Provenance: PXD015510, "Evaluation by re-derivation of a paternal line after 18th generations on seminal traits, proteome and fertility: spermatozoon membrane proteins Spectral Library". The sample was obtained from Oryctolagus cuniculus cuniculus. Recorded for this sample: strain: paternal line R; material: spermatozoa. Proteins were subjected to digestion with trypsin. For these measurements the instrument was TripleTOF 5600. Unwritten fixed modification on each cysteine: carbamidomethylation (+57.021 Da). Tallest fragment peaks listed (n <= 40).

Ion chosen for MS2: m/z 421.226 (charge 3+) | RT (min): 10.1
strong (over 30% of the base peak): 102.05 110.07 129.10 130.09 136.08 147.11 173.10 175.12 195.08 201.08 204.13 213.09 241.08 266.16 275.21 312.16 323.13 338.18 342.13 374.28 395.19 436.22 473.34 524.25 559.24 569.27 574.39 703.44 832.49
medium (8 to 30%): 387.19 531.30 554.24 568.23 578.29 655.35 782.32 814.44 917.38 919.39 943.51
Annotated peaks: 147.11 y1, 275.21 y2, 374.28 y3, 473.34 y4, 574.39 y5, 703.44 y6, 832.49 y7, 531.30 y9(2+), 201.08 b2, 559.24 b5, 129.10 y1-H2O, 130.09 y1-NH3, 943.51 y8-NH3, 173.10 a2
Peptide call: AETQEETVVKK, probability 0.99
Modifications: none; Matched intensity: 42%; Bond coverage: 8 of 10; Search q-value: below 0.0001; Source protein: Zona pellucida binding protein 2 (ZPBP2, A0A5F9D219); Residues: 118-128; Precursor neutral mass: 1260.656 Da